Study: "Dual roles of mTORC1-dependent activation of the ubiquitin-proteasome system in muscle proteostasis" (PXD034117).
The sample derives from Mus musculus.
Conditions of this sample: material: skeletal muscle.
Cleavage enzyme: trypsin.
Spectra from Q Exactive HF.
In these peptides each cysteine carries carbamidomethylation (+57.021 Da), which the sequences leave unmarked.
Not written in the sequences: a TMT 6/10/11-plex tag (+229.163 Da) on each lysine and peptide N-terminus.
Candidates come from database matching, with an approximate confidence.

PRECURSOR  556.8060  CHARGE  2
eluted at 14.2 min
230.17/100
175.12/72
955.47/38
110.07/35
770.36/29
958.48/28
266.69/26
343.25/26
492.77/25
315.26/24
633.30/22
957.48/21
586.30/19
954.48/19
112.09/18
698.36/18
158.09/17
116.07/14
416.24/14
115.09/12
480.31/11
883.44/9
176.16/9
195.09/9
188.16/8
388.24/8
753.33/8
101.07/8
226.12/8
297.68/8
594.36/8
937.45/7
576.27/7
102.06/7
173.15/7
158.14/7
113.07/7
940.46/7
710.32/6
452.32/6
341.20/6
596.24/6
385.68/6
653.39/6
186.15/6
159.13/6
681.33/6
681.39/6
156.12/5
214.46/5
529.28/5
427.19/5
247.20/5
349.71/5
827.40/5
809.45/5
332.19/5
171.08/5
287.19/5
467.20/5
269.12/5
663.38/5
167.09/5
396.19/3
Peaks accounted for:
m/z 101.07: imm. Q
m/z 102.06: imm. E
m/z 110.07: imm. H
m/z 112.09: imm. R-NH3
m/z 158.09: y1-NH3
m/z 175.12: y1
m/z 230.17: intact tag
m/z 297.68: b4++
m/z 315.26: a1
m/z 332.19: b5-H2O++
m/z 341.20: b5++
m/z 343.25: b1
m/z 385.68: y7++
m/z 452.32: a2
m/z 480.31: b2
m/z 576.27: y5
m/z 594.36: b4
m/z 633.30: y6
m/z 653.39: a5
m/z 663.38: b5-H2O
m/z 681.39: b5
m/z 753.33: y7-NH3
m/z 770.36: y7
m/z 809.45: b6
ID: LHGGSQER (99%)
Mods: only the fixed ones; Elemental formula: C43[13C]4H78N15[15N]O15; Matched intensity: 52%; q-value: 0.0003; Protein: Protein arginine methyltransferase NDUFAF7, mitochondrial (Ndufaf7, Q9CWG8); Location: 408-415; Organism: Mus musculus; Stretches of unproven order: none